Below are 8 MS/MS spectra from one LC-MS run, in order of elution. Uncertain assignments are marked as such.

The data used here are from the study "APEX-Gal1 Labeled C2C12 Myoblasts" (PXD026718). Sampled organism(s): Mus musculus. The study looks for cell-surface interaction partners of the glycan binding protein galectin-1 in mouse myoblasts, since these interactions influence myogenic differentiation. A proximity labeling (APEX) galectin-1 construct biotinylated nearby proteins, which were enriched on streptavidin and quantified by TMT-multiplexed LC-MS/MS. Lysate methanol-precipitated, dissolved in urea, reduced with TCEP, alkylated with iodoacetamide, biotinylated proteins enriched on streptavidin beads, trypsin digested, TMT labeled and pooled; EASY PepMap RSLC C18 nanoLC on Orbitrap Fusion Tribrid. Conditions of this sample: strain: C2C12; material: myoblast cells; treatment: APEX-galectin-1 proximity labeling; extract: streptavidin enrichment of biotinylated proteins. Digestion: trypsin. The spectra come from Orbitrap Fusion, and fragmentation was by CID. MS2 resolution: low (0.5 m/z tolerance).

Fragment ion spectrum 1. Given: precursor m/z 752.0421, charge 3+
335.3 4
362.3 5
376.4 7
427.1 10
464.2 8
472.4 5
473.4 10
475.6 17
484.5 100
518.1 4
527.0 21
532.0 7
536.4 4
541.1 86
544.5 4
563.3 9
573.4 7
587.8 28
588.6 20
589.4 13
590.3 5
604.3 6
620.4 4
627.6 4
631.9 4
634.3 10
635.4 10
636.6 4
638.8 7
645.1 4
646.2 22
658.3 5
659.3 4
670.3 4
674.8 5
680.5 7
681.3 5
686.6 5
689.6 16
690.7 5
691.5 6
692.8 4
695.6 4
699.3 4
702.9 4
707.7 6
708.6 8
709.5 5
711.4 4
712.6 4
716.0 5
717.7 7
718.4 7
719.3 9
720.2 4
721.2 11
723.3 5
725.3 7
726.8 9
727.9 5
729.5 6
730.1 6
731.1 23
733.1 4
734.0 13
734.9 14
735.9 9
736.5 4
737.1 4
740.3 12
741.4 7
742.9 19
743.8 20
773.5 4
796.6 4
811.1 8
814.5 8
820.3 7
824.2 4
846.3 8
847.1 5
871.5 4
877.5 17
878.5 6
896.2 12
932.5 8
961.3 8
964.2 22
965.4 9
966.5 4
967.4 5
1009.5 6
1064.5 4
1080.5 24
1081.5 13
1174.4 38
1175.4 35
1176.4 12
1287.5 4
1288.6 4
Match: (tmt)-HK(succ)QEDIPISGWAVEC(cam)R (confidence 85%)
Fragment annotation: b4^2 = 427.1, y3 = 464.2, b5^2 = 484.5, b11^3 or b6^2 = 541.1, y4 = 563.3, y10^2 = 587.8, y5 = 634.3, b8^2 = 646.2, b9^2 = 689.6, b3 = 723.3, y6 = 820.3, y7 = 877.5, y7 13C = 878.5, b13^2 = 896.2, y8 = 964.2, y8 13C = 965.4, b5 = 967.4, b6 = 1080.5, b6 13C = 1081.5, y10 = 1174.4, y10 13C = 1175.4, y11 = 1287.5

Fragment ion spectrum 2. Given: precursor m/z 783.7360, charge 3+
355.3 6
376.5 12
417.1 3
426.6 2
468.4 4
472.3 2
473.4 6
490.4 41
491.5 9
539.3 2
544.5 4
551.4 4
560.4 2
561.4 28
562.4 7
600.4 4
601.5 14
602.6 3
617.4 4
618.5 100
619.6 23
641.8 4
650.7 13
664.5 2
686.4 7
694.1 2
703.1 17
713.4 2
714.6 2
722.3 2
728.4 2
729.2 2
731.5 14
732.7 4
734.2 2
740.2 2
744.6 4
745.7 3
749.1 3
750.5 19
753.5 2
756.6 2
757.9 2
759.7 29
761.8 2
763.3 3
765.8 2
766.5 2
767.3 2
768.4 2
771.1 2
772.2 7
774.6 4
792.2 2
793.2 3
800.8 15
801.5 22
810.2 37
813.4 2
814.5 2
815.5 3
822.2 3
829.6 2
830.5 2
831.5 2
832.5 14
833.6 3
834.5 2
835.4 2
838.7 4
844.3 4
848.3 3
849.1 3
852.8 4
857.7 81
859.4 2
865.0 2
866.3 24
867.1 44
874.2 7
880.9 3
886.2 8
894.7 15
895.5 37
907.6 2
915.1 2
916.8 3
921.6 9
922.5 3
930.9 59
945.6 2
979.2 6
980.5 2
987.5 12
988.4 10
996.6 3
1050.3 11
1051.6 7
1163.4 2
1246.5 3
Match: LFSSHDYEAPQEITLGANK(tmt) (confidence 99%)
Fragment annotation: y1 = 376.5, y2 = 490.4, y2 13C = 491.5, y3 = 561.4, y3 13C = 562.4, y4-H2O = 600.4, y4-NH3 = 601.5, y4-NH3 13C = 602.6, y4 = 618.5, y4 13C = 619.6, y10^2 = 650.7, b12^2 = 703.1, y5 = 731.5, y5 13C = 732.7, y12^2 or b13-H2O^2 = 750.5, b13^2 = 759.7, b14^2 = 810.2, y6-NH3 = 815.5, y6 = 832.5, y6 13C = 833.6, b15-H2O^2 = 857.7, b15^2 = 866.3, b16-H2O^2 = 886.2, b17-H2O^2 = 921.6, b17^2 = 930.9, y7 = 945.6, b18^2 = 987.5

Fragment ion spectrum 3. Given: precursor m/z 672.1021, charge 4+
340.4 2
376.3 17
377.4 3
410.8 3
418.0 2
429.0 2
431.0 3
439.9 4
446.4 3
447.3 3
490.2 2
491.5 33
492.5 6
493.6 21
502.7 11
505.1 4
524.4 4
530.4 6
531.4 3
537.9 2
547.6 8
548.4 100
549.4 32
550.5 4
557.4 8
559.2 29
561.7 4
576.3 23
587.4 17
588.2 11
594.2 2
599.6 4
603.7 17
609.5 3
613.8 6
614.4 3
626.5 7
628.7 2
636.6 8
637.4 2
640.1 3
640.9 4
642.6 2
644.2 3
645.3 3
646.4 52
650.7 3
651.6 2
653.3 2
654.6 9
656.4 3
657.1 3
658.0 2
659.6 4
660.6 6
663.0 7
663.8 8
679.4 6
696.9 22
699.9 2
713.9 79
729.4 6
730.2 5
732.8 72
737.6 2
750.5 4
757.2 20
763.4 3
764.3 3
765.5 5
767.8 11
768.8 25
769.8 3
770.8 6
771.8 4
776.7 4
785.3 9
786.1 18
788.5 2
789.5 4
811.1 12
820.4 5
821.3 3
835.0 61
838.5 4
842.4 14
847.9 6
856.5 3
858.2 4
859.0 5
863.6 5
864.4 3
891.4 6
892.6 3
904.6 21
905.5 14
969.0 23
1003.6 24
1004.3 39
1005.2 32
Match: RLAAEDVTFIGPDTHAIQAMGDK(tmt) (confidence 99%)
Fragment annotation: y1 = 376.3, y1 13C = 377.4, y2 = 491.5, y2 13C = 492.5, y3 = 548.4, y3 13C = 549.4, b10^2 = 559.2, b11^2 = 587.4, b17^3 = 603.7, b18^3 = 646.4, b6 = 656.4, y4 = 679.4, b21^3 = 732.8, y5 = 750.5, y12^2 = 757.2, y13^2 = 785.3, y14^2 = 842.4, b8 = 856.5, b17^2 = 904.6, b9 = 1003.6, b19^2 = 1004.3

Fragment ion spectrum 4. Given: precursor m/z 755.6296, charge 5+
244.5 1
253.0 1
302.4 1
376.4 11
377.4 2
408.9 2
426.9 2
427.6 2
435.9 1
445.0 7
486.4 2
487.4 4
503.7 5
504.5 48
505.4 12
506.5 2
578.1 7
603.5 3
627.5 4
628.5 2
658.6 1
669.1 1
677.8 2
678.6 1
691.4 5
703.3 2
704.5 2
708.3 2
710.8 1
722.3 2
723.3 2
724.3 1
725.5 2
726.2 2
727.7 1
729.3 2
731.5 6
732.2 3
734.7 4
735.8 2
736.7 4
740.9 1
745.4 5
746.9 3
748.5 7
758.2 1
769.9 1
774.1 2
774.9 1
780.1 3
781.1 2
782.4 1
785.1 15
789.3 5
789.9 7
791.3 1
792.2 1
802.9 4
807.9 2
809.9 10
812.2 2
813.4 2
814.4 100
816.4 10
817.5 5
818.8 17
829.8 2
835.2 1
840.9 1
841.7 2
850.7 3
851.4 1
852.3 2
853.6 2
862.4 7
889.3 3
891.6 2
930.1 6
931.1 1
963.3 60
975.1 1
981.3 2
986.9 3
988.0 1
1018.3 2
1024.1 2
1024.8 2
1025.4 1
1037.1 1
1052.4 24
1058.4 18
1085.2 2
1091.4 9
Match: (tmt)-KTDELPQLVTLPHPNLHGPEILDVPSTVQK(tmt) (confidence 70%); or K(tmt)TDELPQLVTLPHPNLHGPEILDVPSTVQK(tmt) (confidence 10%)
Fragment annotation for the leading candidate: y1 = 376.4, y1 13C = 377.4, y6^2 = 445.0, y2 = 504.5, y2 13C = 505.4, b8^2 = 578.1, y3 = 603.5, b9^2 = 627.5, b5 or b20^3 = 816.4, b24^3 = 963.3, b27^3 = 1058.4, b28^3 = 1091.4

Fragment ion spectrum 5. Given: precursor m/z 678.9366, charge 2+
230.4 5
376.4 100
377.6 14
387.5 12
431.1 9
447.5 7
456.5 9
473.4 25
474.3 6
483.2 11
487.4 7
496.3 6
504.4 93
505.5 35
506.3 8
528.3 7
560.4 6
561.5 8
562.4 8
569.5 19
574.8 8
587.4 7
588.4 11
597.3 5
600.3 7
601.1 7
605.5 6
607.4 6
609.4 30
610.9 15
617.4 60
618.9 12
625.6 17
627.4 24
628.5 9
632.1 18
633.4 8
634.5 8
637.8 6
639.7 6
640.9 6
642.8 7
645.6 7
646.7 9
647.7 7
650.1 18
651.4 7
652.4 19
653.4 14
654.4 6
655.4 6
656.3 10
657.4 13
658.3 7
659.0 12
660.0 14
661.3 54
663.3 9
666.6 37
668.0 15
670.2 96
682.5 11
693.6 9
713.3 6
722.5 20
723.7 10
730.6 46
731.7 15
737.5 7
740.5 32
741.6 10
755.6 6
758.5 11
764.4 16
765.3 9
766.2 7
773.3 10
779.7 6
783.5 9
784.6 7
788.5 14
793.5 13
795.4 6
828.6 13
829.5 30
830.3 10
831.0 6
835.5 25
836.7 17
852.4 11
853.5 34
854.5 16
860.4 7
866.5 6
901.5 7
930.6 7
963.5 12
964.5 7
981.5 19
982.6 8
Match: LAELTVLLQK(tmt) (confidence 99%)
Fragment annotation: y1 = 376.4, y1 13C = 377.6, y2-NH3 = 487.4, y2 = 504.4, y2 13C = 505.5, b5 = 528.3, b6-H2O = 609.4, y3 = 617.4, b6 = 627.4, b6 13C = 628.5, prec-H2O^2 = 670.2, b7-H2O = 722.5, y4 = 730.6, y4 13C = 731.7, b7 = 740.5, b7 13C = 741.6, y5 = 829.5, y5 13C = 830.3, b8 = 853.5, b8 13C = 854.5, y6 = 930.6, b9-H2O = 963.5, b9 = 981.5, b9 13C = 982.6

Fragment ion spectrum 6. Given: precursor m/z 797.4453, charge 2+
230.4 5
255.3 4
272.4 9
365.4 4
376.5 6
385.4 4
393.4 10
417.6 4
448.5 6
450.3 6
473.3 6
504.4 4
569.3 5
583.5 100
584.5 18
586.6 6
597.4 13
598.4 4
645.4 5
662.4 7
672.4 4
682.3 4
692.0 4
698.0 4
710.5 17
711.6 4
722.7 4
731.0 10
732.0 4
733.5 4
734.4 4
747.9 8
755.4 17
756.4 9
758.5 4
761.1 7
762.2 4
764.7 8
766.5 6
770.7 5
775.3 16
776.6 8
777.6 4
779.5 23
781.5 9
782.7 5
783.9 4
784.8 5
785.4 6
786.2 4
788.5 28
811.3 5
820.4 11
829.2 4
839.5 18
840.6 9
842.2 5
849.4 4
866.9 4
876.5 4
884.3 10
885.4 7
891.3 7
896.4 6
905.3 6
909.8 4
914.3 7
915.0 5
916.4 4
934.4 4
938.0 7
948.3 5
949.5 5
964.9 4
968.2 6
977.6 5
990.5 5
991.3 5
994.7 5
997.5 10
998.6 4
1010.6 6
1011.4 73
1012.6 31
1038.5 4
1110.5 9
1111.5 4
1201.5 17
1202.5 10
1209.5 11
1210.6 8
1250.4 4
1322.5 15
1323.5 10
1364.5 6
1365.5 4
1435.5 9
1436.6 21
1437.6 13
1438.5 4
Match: (tmt)-YGFIEGN(deam)VVIPR (confidence 99%)
Fragment annotation: y2 = 272.4, y3 = 385.4, b1 = 393.4, b2 = 450.3, a3 = 569.3, y5 = 583.5, y5 13C = 584.5, b3 = 597.4, b3 13C = 598.4, a4 = 682.3, b4 = 710.5, b4 13C = 711.6, y7 = 755.4, y7 13C = 756.4, prec-H2O^2 = 788.5, a5 = 811.3, b5 = 839.5, b5 13C = 840.6, y8 = 884.3, y8 13C = 885.4, b6 = 896.4, y9 = 997.5, y9 13C = 998.6, b7 = 1011.4, b7 13C = 1012.6, b8 = 1110.5, b8 13C = 1111.5, y11 = 1201.5, y11 13C = 1202.5, b9 = 1209.5, b9 13C = 1210.6, b10 = 1322.5, b10 13C = 1323.5

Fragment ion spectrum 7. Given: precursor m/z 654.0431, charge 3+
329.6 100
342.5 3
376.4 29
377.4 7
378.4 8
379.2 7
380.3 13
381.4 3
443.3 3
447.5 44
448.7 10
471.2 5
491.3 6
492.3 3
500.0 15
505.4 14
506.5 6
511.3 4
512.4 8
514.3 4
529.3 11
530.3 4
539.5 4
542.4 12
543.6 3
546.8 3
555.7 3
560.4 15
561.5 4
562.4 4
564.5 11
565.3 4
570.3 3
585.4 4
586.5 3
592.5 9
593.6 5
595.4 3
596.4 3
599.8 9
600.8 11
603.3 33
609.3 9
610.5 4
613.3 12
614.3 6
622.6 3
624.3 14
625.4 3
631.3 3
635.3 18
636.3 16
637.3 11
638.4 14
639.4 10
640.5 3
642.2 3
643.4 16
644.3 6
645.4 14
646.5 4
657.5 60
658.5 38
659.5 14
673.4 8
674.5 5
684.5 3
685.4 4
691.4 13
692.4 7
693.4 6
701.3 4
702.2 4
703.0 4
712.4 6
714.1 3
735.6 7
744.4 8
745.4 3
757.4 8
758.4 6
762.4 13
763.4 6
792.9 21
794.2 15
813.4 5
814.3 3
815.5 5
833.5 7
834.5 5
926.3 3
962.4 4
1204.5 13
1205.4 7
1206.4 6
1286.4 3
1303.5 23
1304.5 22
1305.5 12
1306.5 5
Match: MFVLTVAAENQVPLAK(tmt) (confidence 99%)
Fragment annotation: y4^2 = 329.6, y1 = 376.4, y1 13C = 377.4, y2 = 447.5, b4 = 491.3, y7^2 = 500.0, y3-H2O = 542.4, y3-H2O 13C = 543.6, y3 = 560.4, y3 13C = 561.5, y8^2 = 564.5, b5 = 592.5, y9^2 = 599.8, y10^2 = 635.3, b12-H2O^2 = 643.4, y4 = 657.5, b6 = 691.4, b6 13C = 692.4, b7-H2O = 744.4, b7-H2O 13C = 745.4, b14^2 = 757.4, b7 = 762.4, b7 13C = 763.4, b15^2 = 792.9, b8 = 833.5, b8 13C = 834.5, b9 = 962.4, b11 = 1204.5, b11 13C = 1205.4, b12 = 1303.5, b12 13C = 1304.5

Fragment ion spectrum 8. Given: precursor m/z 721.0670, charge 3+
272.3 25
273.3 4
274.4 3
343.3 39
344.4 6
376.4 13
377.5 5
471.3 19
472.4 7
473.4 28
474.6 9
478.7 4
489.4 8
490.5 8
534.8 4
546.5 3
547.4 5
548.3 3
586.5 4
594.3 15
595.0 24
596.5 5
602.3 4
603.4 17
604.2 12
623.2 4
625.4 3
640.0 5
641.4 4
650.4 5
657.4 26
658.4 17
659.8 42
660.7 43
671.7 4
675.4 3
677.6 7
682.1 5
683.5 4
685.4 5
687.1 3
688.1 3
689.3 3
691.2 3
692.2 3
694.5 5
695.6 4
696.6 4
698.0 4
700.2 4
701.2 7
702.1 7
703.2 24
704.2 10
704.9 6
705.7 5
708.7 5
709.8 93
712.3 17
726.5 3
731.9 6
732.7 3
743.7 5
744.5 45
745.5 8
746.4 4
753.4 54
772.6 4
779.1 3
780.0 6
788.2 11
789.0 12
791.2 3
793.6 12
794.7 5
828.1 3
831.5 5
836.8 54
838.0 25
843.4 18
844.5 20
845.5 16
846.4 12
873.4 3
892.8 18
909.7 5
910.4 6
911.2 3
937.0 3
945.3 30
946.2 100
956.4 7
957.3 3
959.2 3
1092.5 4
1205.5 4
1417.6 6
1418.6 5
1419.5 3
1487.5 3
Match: (tmt)-FLTTTPN(deam)SLLVSWQAPR (confidence 95%)
Fragment annotation: y2 = 272.3, y3 = 343.3, y4 = 471.3, b9^2 = 603.4, y5 = 657.4, b10^2 = 659.8, b11^2 = 709.8, y6 = 744.5, y6 13C = 745.5, b12^2 = 753.4, b5 = 793.6, b5 13C = 794.7, y15^2 = 836.8, y7 = 843.4, y16^2 = 892.8, b15^2 = 945.3